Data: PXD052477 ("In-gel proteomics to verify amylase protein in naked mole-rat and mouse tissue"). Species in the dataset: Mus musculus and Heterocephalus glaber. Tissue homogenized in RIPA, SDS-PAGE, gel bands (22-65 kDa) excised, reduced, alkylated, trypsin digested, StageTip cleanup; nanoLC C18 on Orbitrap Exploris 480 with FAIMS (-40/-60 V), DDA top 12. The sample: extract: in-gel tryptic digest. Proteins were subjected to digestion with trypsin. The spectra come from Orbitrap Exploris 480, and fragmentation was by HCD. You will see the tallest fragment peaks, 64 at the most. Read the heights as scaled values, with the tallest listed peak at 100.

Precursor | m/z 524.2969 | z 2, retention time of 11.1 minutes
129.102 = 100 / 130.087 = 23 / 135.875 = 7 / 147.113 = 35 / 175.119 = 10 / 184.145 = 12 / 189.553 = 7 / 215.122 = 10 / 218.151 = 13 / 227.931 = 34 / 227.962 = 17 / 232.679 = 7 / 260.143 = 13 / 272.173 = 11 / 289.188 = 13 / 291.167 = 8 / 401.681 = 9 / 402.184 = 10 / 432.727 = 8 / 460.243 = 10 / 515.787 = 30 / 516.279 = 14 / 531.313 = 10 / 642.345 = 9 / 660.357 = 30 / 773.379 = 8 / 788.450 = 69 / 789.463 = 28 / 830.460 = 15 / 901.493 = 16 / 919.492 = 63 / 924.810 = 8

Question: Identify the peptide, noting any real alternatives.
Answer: KMKELEAAK [secure]

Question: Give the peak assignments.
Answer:
129.102 → y1-H2O
788.450 → y7
919.492 → y8
147.113 → y1
515.787 → precursor-NH3++
660.357 → y6
130.087 → y1-NH3
901.493 → b8
830.460 → b7
260.143 → b2
289.188 → y3
218.151 → y2
460.243 → y8++
531.313 → y5
642.345 → y6-H2O